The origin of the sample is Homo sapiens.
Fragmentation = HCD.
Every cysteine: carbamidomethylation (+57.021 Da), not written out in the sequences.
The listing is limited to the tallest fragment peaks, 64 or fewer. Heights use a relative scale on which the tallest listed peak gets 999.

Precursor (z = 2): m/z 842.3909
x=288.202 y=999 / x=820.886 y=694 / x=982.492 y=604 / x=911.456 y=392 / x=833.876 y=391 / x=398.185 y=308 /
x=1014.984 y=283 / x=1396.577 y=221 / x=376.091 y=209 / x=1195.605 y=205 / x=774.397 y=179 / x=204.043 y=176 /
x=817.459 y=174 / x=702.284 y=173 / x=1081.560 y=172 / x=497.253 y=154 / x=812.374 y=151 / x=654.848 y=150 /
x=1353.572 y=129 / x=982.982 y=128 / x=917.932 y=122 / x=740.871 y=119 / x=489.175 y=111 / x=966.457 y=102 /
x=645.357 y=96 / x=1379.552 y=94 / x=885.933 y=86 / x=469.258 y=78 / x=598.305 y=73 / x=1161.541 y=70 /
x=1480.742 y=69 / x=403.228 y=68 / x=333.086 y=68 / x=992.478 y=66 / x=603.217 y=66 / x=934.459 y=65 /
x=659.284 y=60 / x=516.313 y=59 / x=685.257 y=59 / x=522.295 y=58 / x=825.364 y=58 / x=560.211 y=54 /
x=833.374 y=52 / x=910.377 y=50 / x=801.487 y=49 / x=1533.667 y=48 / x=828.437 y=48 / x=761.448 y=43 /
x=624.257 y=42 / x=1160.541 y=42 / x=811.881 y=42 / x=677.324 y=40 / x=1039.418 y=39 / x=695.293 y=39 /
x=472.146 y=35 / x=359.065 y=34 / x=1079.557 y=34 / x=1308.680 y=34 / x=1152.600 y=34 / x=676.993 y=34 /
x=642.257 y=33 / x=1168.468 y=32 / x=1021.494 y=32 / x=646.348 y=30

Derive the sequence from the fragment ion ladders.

A precursor at m/z 842.3909 with charge 2+ means a neutral mass of 1682.767 Da.

y series, C-terminal end first, starting from the mass of water plus a proton (19.018):
y2 288.202: +269.184 = a gap that could be L/I + R
y3 403.228: +115.026 = D
y4 516.313: +113.085 = L/I
y5 645.357: +129.044 = E
y6 774.397: +129.040 = E
y7 911.456: +137.059 = H
y8 982.492: +71.036 = A
y9 1081.560: +99.068 = V
y10 1195.605: +114.045 = N
y11 1308.680: +113.075 = L/I
y13 1480.742: +172.062 = a gap that could be D + G
Between the last y ion and the whole peptide (MH+): 203.03 = C(+57.02) with the terminal +43.01

From the N-terminus, the b series, with one proton (1.007) as its origin:
b1 204.043: +203.036 = C(+57.02) with the terminal +43.01
b3 376.091: +172.048 = a gap that could be D + G
b4 489.175: +113.084 = L/I
b5 603.217: +114.042 = N
b6 702.284: +99.067 = V
b8 910.377: +208.093 = a gap that could be A + H
b9 1039.418: +129.041 = E
b10 1168.468: +129.050 = E
b12 1396.577: +228.109 = a gap that could be D + L/I, or E + V, or M + P
The whole peptide (MH+ - H2O) lies 269.19 above the last b ion, matching a gap that could be L/I + R

Partial sequence: [Carbamyl]-C[172.048]LNVAHEELD[269.184]. Each L may be isoleucine.

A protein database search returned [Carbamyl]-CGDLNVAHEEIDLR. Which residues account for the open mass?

GD weighs 172.048, for the gap of 172.048.
LR weighs 269.185, for the gap of 269.184.
The peptide's calculated mass is 1682.768 Da.

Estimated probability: 99%
Annotation:
  204.043 b1
  288.202 y2
  376.091 b3
  403.228 y3
  489.175 b4
  516.313 y4
  598.305 y10 2+
  603.217 b5
  645.357 y5
  654.848 y11 2+
  685.257 b6-NH3
  702.284 b6
  740.871 y13 2+
  774.397 y6
  833.876 prec-NH3 2+
  910.377 b8
  911.456 y7
  982.492 y8
  1039.418 b9
  1081.560 y9
  1168.468 b10
  1195.605 y10
  1308.680 y11
  1379.552 b12-NH3
  1396.577 b12
  1480.742 y13